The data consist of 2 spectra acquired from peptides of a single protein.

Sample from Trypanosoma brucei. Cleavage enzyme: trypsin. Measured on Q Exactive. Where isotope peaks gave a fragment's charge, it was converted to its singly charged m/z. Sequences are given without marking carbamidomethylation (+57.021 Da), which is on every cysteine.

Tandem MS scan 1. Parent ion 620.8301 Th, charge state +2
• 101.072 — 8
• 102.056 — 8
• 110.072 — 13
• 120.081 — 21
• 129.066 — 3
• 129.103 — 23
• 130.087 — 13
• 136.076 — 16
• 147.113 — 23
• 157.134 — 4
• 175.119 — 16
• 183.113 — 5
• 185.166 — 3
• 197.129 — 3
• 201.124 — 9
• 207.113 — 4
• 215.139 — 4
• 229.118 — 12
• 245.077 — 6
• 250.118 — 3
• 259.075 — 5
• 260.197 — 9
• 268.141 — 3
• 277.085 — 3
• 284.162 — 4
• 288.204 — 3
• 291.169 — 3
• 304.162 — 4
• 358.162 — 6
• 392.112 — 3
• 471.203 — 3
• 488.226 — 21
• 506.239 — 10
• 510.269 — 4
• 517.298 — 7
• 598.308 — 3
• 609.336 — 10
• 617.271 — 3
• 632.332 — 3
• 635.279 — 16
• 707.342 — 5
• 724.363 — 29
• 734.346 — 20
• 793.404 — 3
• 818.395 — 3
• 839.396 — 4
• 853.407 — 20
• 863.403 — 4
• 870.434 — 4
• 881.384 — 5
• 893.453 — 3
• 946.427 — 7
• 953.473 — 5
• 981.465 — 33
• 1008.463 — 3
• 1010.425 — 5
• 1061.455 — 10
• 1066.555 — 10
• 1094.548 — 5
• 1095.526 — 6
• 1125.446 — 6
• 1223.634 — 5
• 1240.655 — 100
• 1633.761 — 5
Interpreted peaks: 101.072 Imm-Q, 102.056 Imm-E, 129.103 y1-H2O+, 130.087 y1-NH3+, 147.113 y1+, 260.197 y2+, 268.141 b2+, 510.269 b4+, 517.298 y4+, 609.336 b5+, 632.332 y5+, 707.342 b6-NH3+, 724.363 b6+, 853.407 b7+, 953.473 a8+, 981.465 b8+, 1066.555 a9+, 1094.548 b9+, 1240.655 precursor+
Match: [Gln->pyro-Glu]-QREIVDEQIK (99%)

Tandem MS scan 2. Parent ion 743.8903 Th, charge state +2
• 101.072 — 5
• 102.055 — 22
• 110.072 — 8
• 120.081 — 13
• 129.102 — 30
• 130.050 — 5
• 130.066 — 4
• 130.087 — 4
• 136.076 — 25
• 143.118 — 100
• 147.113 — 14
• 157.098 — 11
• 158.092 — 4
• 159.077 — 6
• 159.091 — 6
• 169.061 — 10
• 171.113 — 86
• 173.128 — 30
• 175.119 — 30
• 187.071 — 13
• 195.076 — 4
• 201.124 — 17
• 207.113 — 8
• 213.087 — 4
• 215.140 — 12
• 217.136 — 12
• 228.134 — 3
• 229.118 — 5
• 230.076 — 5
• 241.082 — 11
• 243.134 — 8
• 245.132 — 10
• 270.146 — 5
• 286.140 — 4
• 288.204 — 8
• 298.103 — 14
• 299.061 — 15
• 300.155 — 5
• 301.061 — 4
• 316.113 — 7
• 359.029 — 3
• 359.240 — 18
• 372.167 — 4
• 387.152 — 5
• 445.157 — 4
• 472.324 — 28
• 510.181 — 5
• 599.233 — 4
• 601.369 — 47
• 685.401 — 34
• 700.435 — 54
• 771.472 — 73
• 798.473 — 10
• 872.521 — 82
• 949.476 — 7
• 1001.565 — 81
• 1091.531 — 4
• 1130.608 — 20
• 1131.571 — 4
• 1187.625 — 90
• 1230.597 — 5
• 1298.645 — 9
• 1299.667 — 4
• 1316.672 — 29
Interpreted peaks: 102.055 Imm-E, 143.118 a2+, 158.092 y1-NH3+, 159.077 int. EG-CO, 169.061 int. EG-H2O, 171.113 b2+, 175.119 y1+, 187.071 int. EG, 201.124 int. VE-CO, 215.140 int. EL-CO, 229.118 int. VE, 243.134 int. EL, 286.140 int. VEG, 288.204 y2+, 298.103 int. EGE-H2O, 300.155 b3+, 316.113 int. EGE, 359.240 y3+, 445.157 int. EGEE, 472.324 y4+, 601.369 y5+, 700.435 y6+, 771.472 y7+, 872.521 y8+, 1001.565 y9+, 1130.608 y10+, 1187.625 y11+, 1316.672 y12+
Match: AVEGEETAVELAIR (99%)

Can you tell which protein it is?
Paraflagellar rod component, putative (Tb11.01.5100, Q382I7).

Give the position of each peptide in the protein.
QREIVDEQIK (343-352), AVEGEETAVELAIR (572-585).

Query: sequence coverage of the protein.
Out of 592 residues, 24; that is 4%.